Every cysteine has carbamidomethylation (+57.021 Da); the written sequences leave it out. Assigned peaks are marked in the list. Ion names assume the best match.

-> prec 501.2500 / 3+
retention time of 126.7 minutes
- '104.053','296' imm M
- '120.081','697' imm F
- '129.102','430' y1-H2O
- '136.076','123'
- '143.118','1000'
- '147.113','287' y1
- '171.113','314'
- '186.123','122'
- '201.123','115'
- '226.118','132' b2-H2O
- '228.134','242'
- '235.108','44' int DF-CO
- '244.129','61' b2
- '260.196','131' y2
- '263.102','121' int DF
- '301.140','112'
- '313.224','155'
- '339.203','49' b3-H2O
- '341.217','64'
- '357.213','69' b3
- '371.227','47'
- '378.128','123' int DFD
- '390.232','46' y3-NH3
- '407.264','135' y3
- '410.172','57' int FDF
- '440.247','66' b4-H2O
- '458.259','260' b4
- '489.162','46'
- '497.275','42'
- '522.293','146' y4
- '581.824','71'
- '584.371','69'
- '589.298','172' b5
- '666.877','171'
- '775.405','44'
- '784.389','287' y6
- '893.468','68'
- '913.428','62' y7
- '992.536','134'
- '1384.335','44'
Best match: DKITMEDFDFLK
Probability: 90%
Molecular formula: C68H104N14O22S | Calculated monoisotopic mass: 1500.7170 Da | Error: +7.4 ppm | Bonds covered: 9 of 11 | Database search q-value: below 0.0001 | Protein match: Serine/threonine-protein kinase akt-1 (akt-1, Q17941) | Species: Caenorhabditis elegans | Measured neutral mass: 1500.728 Da | Order not shown by the fragments: D1-K2, D7-F8
Further peaks fit a co-eluting peptide: GIGLGLVQEFVKDK (3+), giving 171.113 [b2] | 228.134 [b3] | 341.217 [b4] | 893.468 [y7] | 992.536 [y8]

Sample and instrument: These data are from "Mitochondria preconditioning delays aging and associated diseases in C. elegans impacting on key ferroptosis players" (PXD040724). Biological source: Caenorhabditis elegans. The sample: material: whole worms; extract: tryptic digest of worm lysate. Digestion: trypsin. Data acquired on Q Exactive.